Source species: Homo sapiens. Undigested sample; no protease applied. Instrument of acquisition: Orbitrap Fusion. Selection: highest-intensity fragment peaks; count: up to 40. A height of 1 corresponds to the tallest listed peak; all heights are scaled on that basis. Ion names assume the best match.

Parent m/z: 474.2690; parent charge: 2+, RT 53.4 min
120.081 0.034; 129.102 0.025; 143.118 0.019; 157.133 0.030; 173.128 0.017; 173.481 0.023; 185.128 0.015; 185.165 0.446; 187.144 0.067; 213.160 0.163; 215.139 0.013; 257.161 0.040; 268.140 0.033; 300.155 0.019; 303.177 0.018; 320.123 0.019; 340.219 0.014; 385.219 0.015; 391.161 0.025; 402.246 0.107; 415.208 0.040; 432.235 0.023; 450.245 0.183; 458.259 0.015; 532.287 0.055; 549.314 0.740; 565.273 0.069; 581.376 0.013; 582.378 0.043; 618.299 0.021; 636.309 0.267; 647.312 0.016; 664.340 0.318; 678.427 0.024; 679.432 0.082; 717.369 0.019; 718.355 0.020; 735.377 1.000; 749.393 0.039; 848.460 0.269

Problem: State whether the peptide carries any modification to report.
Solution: No, none.

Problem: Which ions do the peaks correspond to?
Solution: {"120.081": "Imm-F", "157.133": "LA-CO internal", "185.128": "LA internal", "185.165": "a2+", "213.160": "b2+", "257.161": "y2-NH3+", "300.155": "LAD internal", "320.123": "DFG internal", "385.219": "y4-NH3+", "391.161": "ADFG internal", "402.246": "y4+", "432.235": "FGAR internal", "532.287": "y5-NH3+", "549.314": "y5+", "647.312": "y6-NH3+", "664.340": "y6+", "717.369": "y7-H2O+", "718.355": "y7-NH3+", "735.377": "y7+", "848.460": "y8+"}

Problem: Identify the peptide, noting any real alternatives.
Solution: VLADFGARV (very strong)

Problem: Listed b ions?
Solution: b2.